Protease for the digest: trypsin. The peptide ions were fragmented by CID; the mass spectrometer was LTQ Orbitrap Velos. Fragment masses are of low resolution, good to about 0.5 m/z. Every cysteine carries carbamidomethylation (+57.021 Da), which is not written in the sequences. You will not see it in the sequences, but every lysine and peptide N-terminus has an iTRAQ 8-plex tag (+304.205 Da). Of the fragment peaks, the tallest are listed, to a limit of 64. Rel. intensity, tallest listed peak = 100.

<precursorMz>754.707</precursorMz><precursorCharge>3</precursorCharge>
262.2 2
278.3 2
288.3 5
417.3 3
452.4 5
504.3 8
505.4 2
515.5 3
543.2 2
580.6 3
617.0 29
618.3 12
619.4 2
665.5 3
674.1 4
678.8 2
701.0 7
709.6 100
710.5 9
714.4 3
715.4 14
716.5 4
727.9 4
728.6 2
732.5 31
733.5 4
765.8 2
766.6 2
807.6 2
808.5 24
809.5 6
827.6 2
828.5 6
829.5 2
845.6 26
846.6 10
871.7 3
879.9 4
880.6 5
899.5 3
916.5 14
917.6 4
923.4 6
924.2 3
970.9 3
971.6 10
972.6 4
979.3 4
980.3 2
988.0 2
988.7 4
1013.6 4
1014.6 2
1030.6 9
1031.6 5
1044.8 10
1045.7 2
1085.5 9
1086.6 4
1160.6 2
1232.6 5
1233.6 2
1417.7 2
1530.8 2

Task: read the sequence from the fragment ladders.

With m/z 754.707 and charge 3+, the precursor has a neutral mass of 2261.099 Da.

y ladder (C-terminus first), start = water + proton (19.018):
y2 288.3: +269.3 = a gap consistent with L/I + R
y3 417.3: +129.0 = E
y4 504.3: +87.0 = S
y5 618.3: +114.0 = N
y6 732.5: +114.2 = N
y7 845.6: +113.1 = L/I
y8 916.5: +70.9 = A
y9 1030.6: +114.1 = N
From the last y ion to the intact peptide (MH+): 1231.5 = a gap of unknown composition

The b ladder begins at 1.007 (a proton) and is read from the N-terminus:
b1 452.4: +451.4 = maybe F, or M(+15.99), after taking off the terminal +304.21
b 808.5: +356.1 = a gap of unknown composition
b 971.6: +163.1 = Y
b 1085.5: +113.9 = N
b 1232.6: +147.1 = F
b 1417.7: +185.1 = a gap consistent with A + N, or G + Q
b 1530.8: +113.1 = L/I

That gives [451.4 Da][356.1 Da]YNFNALNNSE[269.3 Da]; these steps do not settle the rest. Read L as L or I.

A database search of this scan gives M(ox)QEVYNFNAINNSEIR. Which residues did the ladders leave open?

(itraq8)-M(ox) accounts for the 451.4 gap (calc. 451.241).
QEV accounts for the 356.1 gap (calc. 356.170).
IR accounts for the 269.3 gap (calc. 269.185).
Its calculated mass is 2261.105 Da, and the precursor gives 2261.099.

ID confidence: near certain
Peak identities:
m/z 288.3: y2
m/z 417.3: y3
m/z 504.3: y4
m/z 618.3: y5
m/z 732.5: y6
m/z 845.6: y7
m/z 916.5: y8
m/z 1030.6: y9
m/z 727.9: y12++
m/z 452.4: b1
m/z 808.5: b4
m/z 971.6: b5
m/z 1085.5: b6
m/z 1232.6: b7
m/z 617.0: b7++
m/z 674.1: b8++
m/z 1417.7: b9
m/z 709.6: b9++
m/z 1530.8: b10
m/z 879.9: b12++
m/z 923.4: b13++
m/z 1044.8: b15++
m/z 714.4: y6-H2O
m/z 715.4: y6-NH3
m/z 828.5: y7-NH3
m/z 899.5: y8-NH3
m/z 1013.6: y9-NH3
m/z 505.4: y4 M+1
m/z 619.4: y5 M+1
m/z 716.5: y6-NH3 M+1
m/z 733.5: y6 M+1
m/z 809.5: b4 M+1
m/z 829.5: y7-NH3 M+1
m/z 846.6: y7 M+1
m/z 917.6: y8 M+1
m/z 972.6: b5 M+1
m/z 1014.6: y9-NH3 M+1
m/z 1031.6: y9 M+1
m/z 1086.6: b6 M+1
m/z 1233.6: b7 M+1